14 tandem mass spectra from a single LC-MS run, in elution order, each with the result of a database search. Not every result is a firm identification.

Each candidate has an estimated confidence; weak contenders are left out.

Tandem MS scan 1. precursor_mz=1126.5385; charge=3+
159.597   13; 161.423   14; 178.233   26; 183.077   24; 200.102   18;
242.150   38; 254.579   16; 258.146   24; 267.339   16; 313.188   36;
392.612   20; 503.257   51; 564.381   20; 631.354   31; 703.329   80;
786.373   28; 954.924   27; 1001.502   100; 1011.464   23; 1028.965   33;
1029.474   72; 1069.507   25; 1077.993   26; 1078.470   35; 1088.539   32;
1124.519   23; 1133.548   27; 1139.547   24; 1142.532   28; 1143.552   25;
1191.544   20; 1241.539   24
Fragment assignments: 503.26 -> y_5, 631.35 -> y_6, 1001.50 -> y_10, 1088.54 -> y_11, 242.15 -> b_2, 313.19 -> b_3
Leading candidate: IQAQQQATKPSKEVSGPNETS[Phospho]SPGSEKPSGSR 15%; or IQAQQQATKPSKEVS[Phospho]GPNETSSPGSEKPSGSR 10%; or IQAQQQATKPS[Phospho]KEVSGPNETSSPGSEKPSGSR 10%; or IQAQQQATKPSKEVSGPNETSS[Phospho]PGSEKPSGSR 10%; or other 55%

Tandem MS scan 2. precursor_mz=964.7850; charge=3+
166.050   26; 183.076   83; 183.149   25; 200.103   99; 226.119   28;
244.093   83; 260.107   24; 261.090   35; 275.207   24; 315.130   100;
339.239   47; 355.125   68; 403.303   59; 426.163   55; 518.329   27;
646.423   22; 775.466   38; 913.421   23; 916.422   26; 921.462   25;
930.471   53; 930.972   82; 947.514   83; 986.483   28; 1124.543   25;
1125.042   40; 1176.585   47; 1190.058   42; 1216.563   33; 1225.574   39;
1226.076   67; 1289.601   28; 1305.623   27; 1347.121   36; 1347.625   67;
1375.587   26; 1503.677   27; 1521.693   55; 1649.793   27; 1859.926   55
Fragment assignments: 1225.57 -> y_21^2, 1289.60 -> y_23^2, 1347.12 -> y_24^2, 200.10 -> b_2, 315.13 -> b_3, 1176.59 -> y_21-H3PO4^2, 1216.56 -> y_21-H2O^2, 183.08 -> b_2-NH3, 426.16 -> b_5-NH3, 244.09 -> internal-DAG, 1226.08 -> y_21^2 isotope, 1347.63 -> y_24^2 isotope
Leading candidate: AQDAGVYQC[Carbamidomethyl]LASNPVGT[Phospho]VVS[Phospho]KEAVLR 25%; or AQDAGVY[Phospho]QC[Carbamidomethyl]LASNPVGTVVS[Phospho]KEAVLR 10%; or AQDAGVYQC[Carbamidomethyl]LAS[Phospho]NPVGTVVS[Phospho]KEAVLR 10%; or AQDAGVYQC[Carbamidomethyl]LAS[Phospho]NPVGT[Phospho]VVSKEAVLR 5%; or other 50%

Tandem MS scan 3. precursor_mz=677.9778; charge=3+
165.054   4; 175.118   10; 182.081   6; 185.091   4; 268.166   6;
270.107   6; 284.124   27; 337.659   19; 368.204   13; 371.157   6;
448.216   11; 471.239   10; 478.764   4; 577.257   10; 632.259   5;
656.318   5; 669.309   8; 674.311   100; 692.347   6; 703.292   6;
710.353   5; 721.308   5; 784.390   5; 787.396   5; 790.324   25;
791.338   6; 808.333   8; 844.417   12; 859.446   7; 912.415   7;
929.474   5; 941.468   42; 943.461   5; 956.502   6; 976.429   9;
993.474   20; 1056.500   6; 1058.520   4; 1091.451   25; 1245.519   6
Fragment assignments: 175.12 -> y_1, 448.22 -> y_4, 577.26 -> y_5, 674.31 -> y_6, 337.66 -> y_6^2, 787.40 -> y_7, 844.42 -> y_8, 941.47 -> y_9, 471.24 -> y_9^2, 1056.50 -> y_10, 656.32 -> y_13^2, 721.31 -> b_7, 808.33 -> b_8, 976.43 -> b_10, 1091.45 -> b_11, 1245.52 -> b_13, 368.20 -> b_4-H3PO4, 632.26 -> b_6-H2O, 703.29 -> b_7-H2O, 710.35 -> b_8-H3PO4, 790.32 -> b_8-H2O, 993.47 -> b_11-H3PO4, 185.09 -> internal-PS, 268.17 -> internal-PGL, 270.11 -> internal-DPG, 284.12 -> internal-PAD, 371.16 -> internal-SPAD
Leading candidate: ARAS[Phospho]PSASPADPGLPEGSER 98%
Molecular formula: C80H131N26O34P; Monoisotopic mass: 2030.9059 Da; Mass error: +2.8 ppm; Bond coverage: 10 of 19; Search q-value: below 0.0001; Taxon: Mus musculus; Order not fixed by the main ion series: A1-A7, P9-A10, G17-E19

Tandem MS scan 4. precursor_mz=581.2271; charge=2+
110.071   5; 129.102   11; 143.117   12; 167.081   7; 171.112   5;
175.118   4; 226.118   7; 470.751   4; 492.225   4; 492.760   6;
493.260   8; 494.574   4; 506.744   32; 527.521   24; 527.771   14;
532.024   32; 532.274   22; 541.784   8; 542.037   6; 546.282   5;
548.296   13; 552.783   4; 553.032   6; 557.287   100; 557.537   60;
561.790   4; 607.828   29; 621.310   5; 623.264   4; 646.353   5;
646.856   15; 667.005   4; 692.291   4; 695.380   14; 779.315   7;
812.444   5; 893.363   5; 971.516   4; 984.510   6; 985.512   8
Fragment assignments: 175.12 -> y_1, 492.23 -> y_4, 623.26 -> y_5, 171.11 -> b_2, 692.29 -> y_6-H3PO4, 779.32 -> y_7-H3PO4, 893.36 -> y_8-H3PO4, 143.12 -> a_2
Leading candidate: GLNSS[Phospho]MDMAR 70%; or GLNS[Phospho]SMDMAR 20%
Taxon: Mus musculus

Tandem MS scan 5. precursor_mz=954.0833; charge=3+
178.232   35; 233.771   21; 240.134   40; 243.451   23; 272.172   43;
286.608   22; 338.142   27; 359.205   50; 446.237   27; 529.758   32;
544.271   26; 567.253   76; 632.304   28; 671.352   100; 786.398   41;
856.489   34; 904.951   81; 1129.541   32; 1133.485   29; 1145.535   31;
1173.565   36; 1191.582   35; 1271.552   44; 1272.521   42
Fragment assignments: 272.17 -> y_2, 359.21 -> y_3, 446.24 -> y_4, 671.35 -> y_6, 1133.49 -> y_10, 567.25 -> y_10^2, 786.40 -> b_7, 529.76 -> b_10^2, 1145.54 -> b_11, 240.13 -> b_2-NH3
Leading candidate: KQAEDTISNASSQLS[Phospho]SPPTS[Phospho]PQSSPR 40%; or KQAEDTISNASSQLSS[Phospho]PPTS[Phospho]PQSSPR 35%; or KQAEDTISNASSQLS[Phospho]SPPT[Phospho]SPQSSPR 5%; or other 20%

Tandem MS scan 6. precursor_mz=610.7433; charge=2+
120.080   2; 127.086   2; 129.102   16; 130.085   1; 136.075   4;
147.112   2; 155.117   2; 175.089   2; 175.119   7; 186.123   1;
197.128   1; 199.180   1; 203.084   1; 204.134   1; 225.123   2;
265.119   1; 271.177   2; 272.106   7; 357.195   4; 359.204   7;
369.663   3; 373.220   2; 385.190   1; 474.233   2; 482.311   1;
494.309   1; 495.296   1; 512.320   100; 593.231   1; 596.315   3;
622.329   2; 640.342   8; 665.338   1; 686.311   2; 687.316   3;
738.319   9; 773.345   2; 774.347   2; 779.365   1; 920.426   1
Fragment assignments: 175.12 -> y_1, 373.22 -> y_3, 738.32 -> y_6, 369.66 -> y_6^2, 203.08 -> b_2, 640.34 -> y_6-H3PO4, 920.43 -> y_8-H3PO4, 272.11 -> b_3-H3PO4, 385.19 -> b_4-H3PO4, 175.09 -> a_2
Leading candidate: AMS[Phospho]IPTS[Phospho]PTR 85%; or AMS[Phospho]IPT[Phospho]SPTR 15%
Molecular formula: C44H79N13O21P2S; Monoisotopic mass: 1219.4709 Da; Mass error: +0.9 ppm; Bond coverage: 4 of 9; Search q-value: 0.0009; Order not fixed by the main ion series: A1-M2, S3-I4, P5-S7, P8-T9
Probable co-eluting peptide: SGKYDLDFKSPDDPSR (3+, m/z 609.62): 359.20 -> y_3, 474.23 -> y_4, 686.31 -> y_6, 773.35 -> y_7

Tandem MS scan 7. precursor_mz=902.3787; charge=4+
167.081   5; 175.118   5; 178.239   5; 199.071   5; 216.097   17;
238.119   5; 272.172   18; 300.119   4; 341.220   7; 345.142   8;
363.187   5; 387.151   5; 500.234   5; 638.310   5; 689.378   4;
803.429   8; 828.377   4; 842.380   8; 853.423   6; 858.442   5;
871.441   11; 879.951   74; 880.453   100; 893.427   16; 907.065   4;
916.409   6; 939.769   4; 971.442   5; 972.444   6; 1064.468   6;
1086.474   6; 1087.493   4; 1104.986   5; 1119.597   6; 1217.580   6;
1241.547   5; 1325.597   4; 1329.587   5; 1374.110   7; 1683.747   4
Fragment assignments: 363.19 -> y_3, 638.31 -> y_5, 971.44 -> y_8, 1086.47 -> y_9, 1683.75 -> y_15, 842.38 -> y_15^2, 1104.99 -> y_20^2, 1241.55 -> y_23^2, 1325.60 -> y_25^2, 216.10 -> b_2, 345.14 -> b_3, 199.07 -> b_2-NH3, 972.44 -> y_8 isotope
Leading candidate: SQETSC[Carbamidomethyl]PS[Phospho]PASSVASHETPKEGADDFGEFQSEK 55%; or SQETS[Phospho]C[Carbamidomethyl]PSPASSVASHETPKEGADDFGEFQSEK 20%; or SQET[Phospho]SC[Carbamidomethyl]PSPASSVASHETPKEGADDFGEFQSEK 10%; or other 15%
Taxon: Mus musculus

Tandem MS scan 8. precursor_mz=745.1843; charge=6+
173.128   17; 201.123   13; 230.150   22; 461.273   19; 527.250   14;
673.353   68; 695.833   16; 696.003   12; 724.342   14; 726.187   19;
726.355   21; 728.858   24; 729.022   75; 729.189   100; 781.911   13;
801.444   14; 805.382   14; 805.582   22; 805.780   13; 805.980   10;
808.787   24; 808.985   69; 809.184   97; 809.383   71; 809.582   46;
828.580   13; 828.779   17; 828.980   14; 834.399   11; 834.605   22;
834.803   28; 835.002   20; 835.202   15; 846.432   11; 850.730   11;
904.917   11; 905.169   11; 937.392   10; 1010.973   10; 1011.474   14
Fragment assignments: 461.27 -> y_4, 673.35 -> y_6, 801.44 -> y_7, 781.91 -> y_14^2, 846.43 -> y_15^2, 201.12 -> b_2, 173.13 -> a_2, 728.86 -> parent-H3PO4^6, 729.02 -> parent-H3PO4^6 isotope, 729.19 -> parent-H3PO4^6 2nd isotope
Leading candidate: VTKPDLVHQEAVDKEES[Phospho]YESSGEHESLTMESLKPDEGKK 15%; or VTKPDLVHQEAVDKEESYES[Phospho]SGEHESLTMESLKPDEGKK 15%; or VTKPDLVHQEAVDKEESYESS[Phospho]GEHESLTMESLKPDEGKK 10%; or VTKPDLVHQEAVDKEESY[Phospho]ESSGEHESLTMESLKPDEGKK 10%; or other 50%

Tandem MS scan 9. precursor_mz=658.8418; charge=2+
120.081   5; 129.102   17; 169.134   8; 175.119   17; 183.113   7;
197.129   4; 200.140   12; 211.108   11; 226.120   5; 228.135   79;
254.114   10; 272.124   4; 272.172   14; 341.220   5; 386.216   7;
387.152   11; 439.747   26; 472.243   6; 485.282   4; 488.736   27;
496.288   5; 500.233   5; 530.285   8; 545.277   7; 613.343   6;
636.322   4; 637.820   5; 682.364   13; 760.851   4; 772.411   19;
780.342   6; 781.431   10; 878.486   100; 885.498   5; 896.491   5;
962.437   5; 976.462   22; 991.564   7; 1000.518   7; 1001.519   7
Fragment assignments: 175.12 -> y_1, 272.17 -> y_2, 386.22 -> y_3, 485.28 -> y_4, 613.34 -> y_5, 780.34 -> y_6, 976.46 -> y_8, 488.74 -> y_8^2, 545.28 -> y_9^2, 228.14 -> b_2, 341.22 -> b_3, 682.36 -> y_6-H3PO4, 781.43 -> y_7-H3PO4, 878.49 -> y_8-H3PO4, 439.75 -> y_8-H3PO4^2, 991.56 -> y_9-H3PO4, 496.29 -> y_9-H3PO4^2, 211.11 -> b_2-NH3, 200.14 -> a_2, 169.13 -> internal-PV-CO, 197.13 -> internal-PV
Leading candidate: LNIPVS[Phospho]QVNPR 99%
Molecular formula: C54H94N17O19P; Monoisotopic mass: 1315.6650 Da; Mass error: +3.1 ppm; Bond coverage: 8 of 10; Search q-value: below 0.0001; Order not fixed by the main ion series: L1-N2, P4-V5

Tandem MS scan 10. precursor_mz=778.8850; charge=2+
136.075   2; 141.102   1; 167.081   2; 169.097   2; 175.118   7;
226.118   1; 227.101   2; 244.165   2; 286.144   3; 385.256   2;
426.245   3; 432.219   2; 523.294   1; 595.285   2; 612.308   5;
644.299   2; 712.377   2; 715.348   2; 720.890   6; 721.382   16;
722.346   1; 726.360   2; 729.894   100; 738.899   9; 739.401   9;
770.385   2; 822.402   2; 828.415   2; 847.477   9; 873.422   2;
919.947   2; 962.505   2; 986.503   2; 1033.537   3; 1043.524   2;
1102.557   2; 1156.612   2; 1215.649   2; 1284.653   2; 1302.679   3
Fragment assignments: 175.12 -> y_1, 847.48 -> y_7, 962.51 -> y_8, 1033.54 -> y_9, 1102.56 -> y_10-H3PO4, 1215.65 -> y_11-H3PO4, 1302.68 -> y_12-H3PO4, 426.25 -> b_4-H3PO4, 612.31 -> b_6-H3PO4, 726.36 -> b_7-H3PO4, 873.42 -> b_8-H3PO4, 986.50 -> b_9-H3PO4, 1043.52 -> b_10-H3PO4, 1156.61 -> b_11-H3PO4, 1284.65 -> b_12-H3PO4, 729.89 -> parent-H3PO4^2
Leading candidate: RSLS[Phospho]ADNFIGIQR 95%
Molecular formula: C63H106N21O23P; Monoisotopic mass: 1555.7508 Da; Mass error: +3.0 ppm; Bond coverage: 4 of 12; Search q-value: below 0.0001; Taxon: Mus musculus; Order not fixed by the main ion series: R1-S4, N7-Q12

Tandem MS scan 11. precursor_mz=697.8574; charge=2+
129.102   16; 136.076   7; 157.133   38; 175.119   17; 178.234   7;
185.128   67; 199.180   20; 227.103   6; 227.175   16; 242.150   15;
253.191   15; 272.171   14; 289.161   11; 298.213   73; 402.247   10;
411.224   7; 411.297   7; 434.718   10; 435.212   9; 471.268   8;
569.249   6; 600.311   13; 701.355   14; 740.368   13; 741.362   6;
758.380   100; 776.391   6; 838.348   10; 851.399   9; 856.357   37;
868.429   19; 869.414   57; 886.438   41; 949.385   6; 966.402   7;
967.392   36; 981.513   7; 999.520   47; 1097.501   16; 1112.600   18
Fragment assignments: 175.12 -> y_1, 289.16 -> y_2, 402.25 -> y_3, 569.25 -> y_4, 856.36 -> y_7, 1097.50 -> y_9, 185.13 -> b_2, 298.21 -> b_3, 411.30 -> b_4, 471.27 -> y_4-H3PO4, 600.31 -> y_5-H3PO4, 701.36 -> y_6-H3PO4, 758.38 -> y_7-H3PO4, 838.35 -> y_7-H2O, 886.44 -> y_8-H3PO4, 966.40 -> y_8-H2O, 967.39 -> y_8-NH3, 999.52 -> y_9-H3PO4, 1112.60 -> y_10-H3PO4, 157.13 -> a_2, 199.18 -> internal-LL-CO, 227.18 -> internal-LL, 242.15 -> internal-LQ
Leading candidate: ALLLQGTES[Phospho]LNR 99%
Molecular formula: C56H100N17O22P; Monoisotopic mass: 1393.6966 Da; Mass error: +2.6 ppm; Bond coverage: 8 of 11; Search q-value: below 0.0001; Taxon: Mus musculus; Order not fixed by the main ion series: A1-L2, G6-E8

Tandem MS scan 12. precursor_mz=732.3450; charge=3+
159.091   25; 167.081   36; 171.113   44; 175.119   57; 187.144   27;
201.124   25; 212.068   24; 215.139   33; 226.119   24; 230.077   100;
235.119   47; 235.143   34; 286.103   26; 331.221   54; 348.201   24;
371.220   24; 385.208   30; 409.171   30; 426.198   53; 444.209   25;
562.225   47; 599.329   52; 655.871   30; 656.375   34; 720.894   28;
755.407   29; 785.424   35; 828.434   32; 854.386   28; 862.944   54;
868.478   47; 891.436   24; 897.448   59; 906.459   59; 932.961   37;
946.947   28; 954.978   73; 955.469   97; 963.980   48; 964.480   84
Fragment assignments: 175.12 -> y_1, 331.22 -> y_2, 371.22 -> y_6^2, 599.33 -> y_10^2, 655.87 -> y_11^2, 828.43 -> y_14^2, 171.11 -> b_2, 862.94 -> y_15-H3PO4^2, 906.46 -> y_16-H3PO4^2, 946.95 -> y_16-NH3^2, 963.98 -> y_17-H3PO4^2, 656.38 -> y_11^2 isotope, 964.48 -> y_17-H3PO4^2 isotope
Leading candidate: AVDSS[Phospho]SEEIEVEVPVVDRR 90%
Molecular formula: C88H148N25O38P; Monoisotopic mass: 2194.0155 Da; Mass error: -1.0 ppm; Bond coverage: 7 of 18; Taxon: Mus musculus; Order not fixed by the main ion series: A1-V2, D3-S5, S6-E8, E10-V13, P14-D17

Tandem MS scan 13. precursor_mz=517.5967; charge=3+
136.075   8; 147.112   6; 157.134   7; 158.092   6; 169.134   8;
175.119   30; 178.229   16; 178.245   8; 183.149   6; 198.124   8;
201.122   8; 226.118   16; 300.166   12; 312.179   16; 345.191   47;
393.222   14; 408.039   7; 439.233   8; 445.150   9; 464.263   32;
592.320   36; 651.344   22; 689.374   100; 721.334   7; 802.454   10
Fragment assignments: 175.12 -> y_1, 393.22 -> y_3, 464.26 -> y_4, 592.32 -> y_5, 689.37 -> y_6, 345.19 -> y_6^2, 802.45 -> y_7, 158.09 -> y_1-NH3, 651.34 -> b_7-H3PO4, 157.13 -> a_2, 198.12 -> internal-PQ-CO, 226.12 -> internal-PQ
Leading candidate: LASNS[Phospho]PVLPQAFAR 70%; or LAS[Phospho]NSPVLPQAFAR 20%
Taxon: Mus musculus

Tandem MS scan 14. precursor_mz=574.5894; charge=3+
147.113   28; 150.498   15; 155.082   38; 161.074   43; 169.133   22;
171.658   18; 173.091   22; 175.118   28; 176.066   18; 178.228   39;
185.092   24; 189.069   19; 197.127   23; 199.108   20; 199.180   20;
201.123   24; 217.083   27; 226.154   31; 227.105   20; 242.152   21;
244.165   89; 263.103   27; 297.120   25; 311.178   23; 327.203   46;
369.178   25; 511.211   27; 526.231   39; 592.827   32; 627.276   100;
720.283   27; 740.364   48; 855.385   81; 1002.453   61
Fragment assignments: 147.11 -> y_1, 244.17 -> y_2, 526.23 -> y_4, 627.28 -> y_5, 740.36 -> y_6, 855.39 -> y_7, 1002.45 -> y_8, 189.07 -> b_2, 226.15 -> y_2-H2O, 327.20 -> y_3-H3PO4, 161.07 -> a_2, 155.08 -> internal-GP, 169.13 -> internal-PV-CO, 197.13 -> internal-PV, 263.10 -> internal-FD, 369.18 -> internal-DGPV
Leading candidate: GMYDGPVFDLTTT[Phospho]PK 95%
Molecular formula: C74H113N16O27PS; Monoisotopic mass: 1720.7419 Da; Mass error: +2.6 ppm; Bond coverage: 8 of 14; Taxon: Mus musculus; Order not fixed by the main ion series: G1-M2, Y3-V7, T12-T13

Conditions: Taxon: Mus musculus. Cortex homogenized in ammonium bicarbonate with inhibitors, acetone precipitated, reduced/alkylated (iodoethanol), barocycler trypsin digestion, C18 desalting, PolyMAC phosphopeptide enrichment; nanoLC C18 160-min gradient, Orbitrap Fusion Lumos DDA HCD. Sample conditions: strain: C57; material: sensorimotor cortex homogenate; treatment: alpha-synuclein preformed fibrils; time: 3 months post-injection; extract: phosphopeptide enrichment (PolyMAC). Protease used: trypsin. Fragmentation by HCD; spectra measured on Orbitrap Fusion Lumos.